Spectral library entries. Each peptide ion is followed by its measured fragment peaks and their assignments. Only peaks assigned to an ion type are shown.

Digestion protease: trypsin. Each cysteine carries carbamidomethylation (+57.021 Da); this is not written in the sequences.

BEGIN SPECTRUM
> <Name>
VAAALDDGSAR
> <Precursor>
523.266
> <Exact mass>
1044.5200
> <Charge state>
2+
mz        RA        annotation
=============================
171.113   7.79      b2
242.153   37.62     b3
285.195   7.79      a4
313.182   15.40     b4
367.181   11.69     y7^2+
390.212   15.40     y4
505.232   34.88     y5
620.259   76.82     y6
733.348   80.88     y7
804.391   69.04     y8
875.421   100.00    y9
946.450   27.09     y10
END SPECTRUM
Match probability: 0.99